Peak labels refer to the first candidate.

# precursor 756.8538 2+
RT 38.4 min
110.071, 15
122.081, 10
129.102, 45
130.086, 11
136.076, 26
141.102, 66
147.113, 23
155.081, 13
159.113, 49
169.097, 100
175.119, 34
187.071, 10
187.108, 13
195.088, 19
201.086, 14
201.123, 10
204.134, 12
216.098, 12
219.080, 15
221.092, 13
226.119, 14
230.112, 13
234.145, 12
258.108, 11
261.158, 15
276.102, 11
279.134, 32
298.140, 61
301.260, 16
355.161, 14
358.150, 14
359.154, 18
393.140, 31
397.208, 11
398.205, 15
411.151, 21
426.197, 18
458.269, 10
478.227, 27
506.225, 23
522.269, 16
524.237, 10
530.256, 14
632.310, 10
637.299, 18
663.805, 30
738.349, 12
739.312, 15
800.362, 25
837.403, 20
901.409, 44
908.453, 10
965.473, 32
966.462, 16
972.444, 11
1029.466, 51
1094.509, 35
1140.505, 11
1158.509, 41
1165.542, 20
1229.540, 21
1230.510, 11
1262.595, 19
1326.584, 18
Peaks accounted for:
mz,ion
175.119,y1+
522.269,y4+
637.299,y5+
800.362,y6+
901.409,y7+
972.444,y8+
1029.466,y9+
1158.509,y10+
1229.540,y11+
1326.584,y12+
663.805,y12++
187.108,b2+
458.269,y4-CH4SO+
908.453,y8-CH4SO+
965.473,y9-CH4SO+
506.225,y9-H2O++
1094.509,y10-CH4SO+
1140.505,y10-H2O+
1165.542,y11-CH4SO+
1262.595,y12-CH4SO+
169.097,b2-H2O+
159.113,a2+
230.112,internal GAT
258.108,internal AEG
298.140,internal PAE
355.161,internal PAEG
359.154,internal EGAT
397.208,internal VPAE
426.197,internal PAEGA
136.076,imm(Y)
Hits: {"SVPAEGATYDTVM(ox)R": "99%"}
Formula: C63H101N17O24S | Theoretical neutral mass: 1511.6926 Da | Share of listed intensity explained: 57% | Cleavages seen: 10 of 13

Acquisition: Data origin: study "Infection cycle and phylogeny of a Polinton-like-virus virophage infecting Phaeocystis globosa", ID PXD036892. Experimental condition: method: Q Exactive HF. Protease: trypsin. Fragmented by HCD.